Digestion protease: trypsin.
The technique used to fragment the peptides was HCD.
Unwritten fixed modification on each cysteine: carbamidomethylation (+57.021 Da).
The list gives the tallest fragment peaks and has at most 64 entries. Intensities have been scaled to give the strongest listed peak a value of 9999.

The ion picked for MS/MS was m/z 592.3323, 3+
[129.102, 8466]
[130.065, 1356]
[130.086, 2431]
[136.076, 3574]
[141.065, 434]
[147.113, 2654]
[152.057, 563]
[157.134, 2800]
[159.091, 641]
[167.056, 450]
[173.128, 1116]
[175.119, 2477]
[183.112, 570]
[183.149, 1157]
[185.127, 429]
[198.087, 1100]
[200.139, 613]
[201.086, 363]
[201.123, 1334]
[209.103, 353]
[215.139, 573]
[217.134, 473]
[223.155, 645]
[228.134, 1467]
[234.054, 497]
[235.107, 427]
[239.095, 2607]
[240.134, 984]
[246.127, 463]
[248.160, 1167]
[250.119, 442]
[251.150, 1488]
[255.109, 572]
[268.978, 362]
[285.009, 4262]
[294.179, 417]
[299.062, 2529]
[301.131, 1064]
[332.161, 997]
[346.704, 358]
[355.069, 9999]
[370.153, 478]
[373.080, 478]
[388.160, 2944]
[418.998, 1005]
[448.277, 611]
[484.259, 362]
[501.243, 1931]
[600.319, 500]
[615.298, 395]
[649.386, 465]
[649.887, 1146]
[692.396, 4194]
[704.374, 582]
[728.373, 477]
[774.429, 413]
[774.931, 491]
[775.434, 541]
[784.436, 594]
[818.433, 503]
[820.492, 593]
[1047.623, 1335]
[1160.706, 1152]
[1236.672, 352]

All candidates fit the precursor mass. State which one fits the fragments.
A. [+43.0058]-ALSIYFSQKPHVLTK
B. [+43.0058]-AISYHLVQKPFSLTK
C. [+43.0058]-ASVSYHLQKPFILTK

Answer B: [+43.0058]-AISYHLVQKPFSLTK. Matched ions (b and y): 4 for A, 13 for B and 2 for C.

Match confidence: 99%
Peaks accounted for: y1-H2O 129.10, y1-NH3 130.09, Imm-Y 136.08, y1 147.11, a2 200.14, b2 228.13, y2 248.16, internal PFS 332.16, y6 2+ 346.70, internal SYH-H2O 370.15, internal SYH 388.16, y4 448.28, internal ISYH 501.24, b5 615.30, y11 2+ 649.39, y6 692.40, b6 728.37, y13 2+ 774.43, y13 2+ isotope 774.93, y13 2+ 2nd isotope 775.43, y7 820.49, y9 1047.62, y10 1160.71